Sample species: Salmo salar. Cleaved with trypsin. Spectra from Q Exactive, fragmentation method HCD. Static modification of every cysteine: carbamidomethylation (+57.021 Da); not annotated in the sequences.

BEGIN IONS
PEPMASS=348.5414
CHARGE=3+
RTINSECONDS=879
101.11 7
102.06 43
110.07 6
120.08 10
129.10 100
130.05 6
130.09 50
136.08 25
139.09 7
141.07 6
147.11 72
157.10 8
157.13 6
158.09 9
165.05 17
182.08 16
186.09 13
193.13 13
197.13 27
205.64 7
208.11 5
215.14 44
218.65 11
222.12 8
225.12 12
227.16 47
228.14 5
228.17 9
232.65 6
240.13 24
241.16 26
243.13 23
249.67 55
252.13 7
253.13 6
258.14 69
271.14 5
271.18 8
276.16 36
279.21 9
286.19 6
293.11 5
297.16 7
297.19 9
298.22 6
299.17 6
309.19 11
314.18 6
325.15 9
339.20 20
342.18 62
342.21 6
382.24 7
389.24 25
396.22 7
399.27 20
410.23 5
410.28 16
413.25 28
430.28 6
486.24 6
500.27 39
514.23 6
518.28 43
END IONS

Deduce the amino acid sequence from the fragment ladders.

The precursor's neutral mass is 1042.602 Da, given m/z 348.5414 and charge 3+.

y series | from C-terminus | start H2O + H+ (19.018):
y1 147.11: +128.09 = K
y2 276.16: +129.05 = E
y3 389.24: +113.08 = L/I
y4 518.28: +129.04 = E
Subtracting the last y ion from MH+: 525.33 = a gap of unknown composition

The b ions, taken from the N-terminus, build up from a proton (1.007):
b2 228.17: +227.16 = perhaps K + V (order unknown)
b3 342.21: +114.04 = N
b4 413.25: +71.04 = A

Between the cleavages of b 413.25 and y 518.28, by the precursor mass: 113.09 = L/I

Sequence with mass gaps: (227.16 Da)NALELEK. Read L as L or I.

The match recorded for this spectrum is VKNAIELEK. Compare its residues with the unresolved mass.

227.16: VK, 227.163 by calculation
Total: 1042.602 Da calculated, 1042.602 Da from the precursor.

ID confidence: 0.99
What each peak is:
101.11 imm. K
102.06 imm. E
129.10 y1-H2O
130.09 y1-NH3
147.11 y1
228.17 b2
258.14 y2-H2O
276.16 y2
299.17 int NAI
314.18 int KNA
342.21 b3
389.24 y3
396.22 b4-NH3
413.25 b4
500.27 y4-H2O
518.28 y4